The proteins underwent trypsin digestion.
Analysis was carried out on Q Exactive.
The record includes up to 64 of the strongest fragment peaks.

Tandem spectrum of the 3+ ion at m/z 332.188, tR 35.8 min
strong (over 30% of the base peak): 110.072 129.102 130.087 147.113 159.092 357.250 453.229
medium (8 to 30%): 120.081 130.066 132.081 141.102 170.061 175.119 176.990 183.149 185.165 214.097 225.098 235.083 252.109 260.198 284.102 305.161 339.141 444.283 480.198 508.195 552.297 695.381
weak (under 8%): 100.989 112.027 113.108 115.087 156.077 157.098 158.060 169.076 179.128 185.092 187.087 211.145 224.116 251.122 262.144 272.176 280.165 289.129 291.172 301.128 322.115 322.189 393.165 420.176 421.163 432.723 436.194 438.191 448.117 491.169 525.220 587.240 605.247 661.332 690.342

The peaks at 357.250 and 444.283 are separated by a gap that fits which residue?
The interval measures 87.033 and matches serine (S), residue mass 87.032.

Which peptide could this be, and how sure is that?
LWNHSPLK, 98%

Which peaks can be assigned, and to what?
| m/z | ion |
|---|---|
| 159.09 | imm W |
| 130.09 | y1-NH3 |
| 129.10 | y1-H2O |
| 147.11 | y1 |
| 110.07 | imm H |
| 357.25 | y3 |
| 444.28 | y4 |
| 339.14 | int(NHS) |
| 260.20 | y2 |
| 695.38 | y6 |
| 525.22 | int(WNHS) |
| 438.19 | int(WNH) |
| 432.72 | y7-NH3^2 |
| 272.18 | a2 |
| 291.17 | y5^2 |
| 436.19 | int(NHSP) |
| 179.13 | y3^2 |